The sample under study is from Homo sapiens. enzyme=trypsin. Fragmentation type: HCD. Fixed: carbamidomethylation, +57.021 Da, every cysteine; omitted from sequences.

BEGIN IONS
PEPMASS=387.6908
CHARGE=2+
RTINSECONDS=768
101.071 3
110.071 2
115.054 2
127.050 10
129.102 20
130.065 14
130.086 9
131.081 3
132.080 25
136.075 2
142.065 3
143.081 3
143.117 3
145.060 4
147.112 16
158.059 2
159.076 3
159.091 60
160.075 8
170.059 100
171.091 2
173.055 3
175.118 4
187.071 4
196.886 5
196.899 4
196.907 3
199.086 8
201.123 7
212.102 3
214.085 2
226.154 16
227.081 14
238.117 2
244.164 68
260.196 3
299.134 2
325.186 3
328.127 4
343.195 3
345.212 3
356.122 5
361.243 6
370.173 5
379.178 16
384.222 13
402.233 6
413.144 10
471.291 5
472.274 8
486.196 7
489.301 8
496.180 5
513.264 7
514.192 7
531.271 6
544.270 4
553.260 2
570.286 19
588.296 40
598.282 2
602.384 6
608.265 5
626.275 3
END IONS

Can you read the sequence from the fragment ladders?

The precursor ion (m/z 387.6908, charge 2+) has a neutral mass of 773.367 Da.

y ions in order from the C-terminus, measured from water plus a proton (19.018):
y1 147.112: +128.094 = K
y2 244.164: +97.052 = P
y3 345.212: +101.048 = T
y4 402.233: +57.021 = G
y5 531.271: +129.038 = E
y6 588.296: +57.025 = G
MH+ minus the last y ion: 186.08 = W

The matched peptide reads WGEGTPK and has a calculated mass of 773.371 Da.

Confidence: 99%
Fragment matches: 129.102 -> y(1)-18 | 130.086 -> y(1)-17 | 131.081 -> int. GT-28 | 147.112 -> y(1) | 159.076 -> int. GT | 159.091 -> Imm-W | 187.071 -> int. GE | 226.154 -> y(2)-18 | 244.164 -> y(2) | 345.212 -> y(3) | 379.178 -> precursor-17^2+ | 384.222 -> y(4)-18 | 402.233 -> y(4) | 513.264 -> y(5)-18 | 531.271 -> y(5) | 570.286 -> y(6)-18 | 588.296 -> y(6)